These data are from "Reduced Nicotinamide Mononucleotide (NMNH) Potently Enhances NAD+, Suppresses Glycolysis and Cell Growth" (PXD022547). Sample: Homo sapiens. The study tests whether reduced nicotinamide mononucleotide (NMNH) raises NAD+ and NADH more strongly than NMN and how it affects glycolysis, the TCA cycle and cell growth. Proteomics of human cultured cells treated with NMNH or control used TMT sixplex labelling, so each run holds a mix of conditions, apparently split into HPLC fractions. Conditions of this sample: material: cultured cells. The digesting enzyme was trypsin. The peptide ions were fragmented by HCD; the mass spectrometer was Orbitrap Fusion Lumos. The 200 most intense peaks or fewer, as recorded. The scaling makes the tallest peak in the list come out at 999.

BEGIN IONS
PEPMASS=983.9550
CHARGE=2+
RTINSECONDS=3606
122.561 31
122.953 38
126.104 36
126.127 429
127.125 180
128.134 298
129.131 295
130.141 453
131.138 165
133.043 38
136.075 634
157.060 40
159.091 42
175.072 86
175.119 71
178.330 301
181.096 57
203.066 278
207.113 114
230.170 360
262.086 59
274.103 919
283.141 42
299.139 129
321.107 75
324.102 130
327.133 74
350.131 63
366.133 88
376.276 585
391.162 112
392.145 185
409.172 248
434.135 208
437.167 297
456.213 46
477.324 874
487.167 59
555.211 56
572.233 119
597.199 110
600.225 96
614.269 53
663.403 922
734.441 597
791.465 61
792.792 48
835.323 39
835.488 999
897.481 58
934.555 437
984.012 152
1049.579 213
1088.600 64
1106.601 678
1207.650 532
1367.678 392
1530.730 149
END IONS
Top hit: SDAYYC[Carbamidomethyl]TGDVTAWTK[TMT6plex] [0.99]
Mods: carbamidomethylation on C6 and a TMT 6/10/11-plex tag on K15; Elemental formula: C84[13C]4H128N19[15N]O29S; Theoretical neutral mass: 1965.8981 Da; Precursor mass error: -1.4 ppm; Share of listed intensity explained: 86%; Backbone bonds with an ion: 13 of 14; Protein: Poly [ADP-ribose] polymerase 1 (PARP1, P09874); Protein's organism: Homo sapiens; Residues whose order the peaks leave open: S1-D2
Peak assignments: tag reporter at 126.127 | tag reporter at 127.125 | tag reporter at 128.134 | tag reporter at 129.131 | tag reporter at 130.141 | tag reporter at 131.138 | Imm-C(cam) at 133.043 | Imm-Y at 136.075 | Imm-W at 159.091 | a2 at 175.072 | b2 at 203.066 | cleaved tag at 230.170 | C[Carbamidomethyl]T internal at 262.086 | b3 at 274.103 | YY-CO internal at 299.139 | YC[Carbamidomethyl] internal at 324.102 | YY internal at 327.133 | y1 at 376.276 | a4 at 409.172 | C[Carbamidomethyl]TGD internal at 434.135 | b4 at 437.167 | y2 at 477.324 | YYC[Carbamidomethyl] internal at 487.167 | a5 at 572.233 | b5 at 600.225 | y3 at 663.403 | y4 at 734.441 | y5 at 835.488 | y6 at 934.555 | y7 at 1049.579 | y8-H2O at 1088.600 | y8 at 1106.601 | y9 at 1207.650 | y10 at 1367.678 | y11 at 1530.730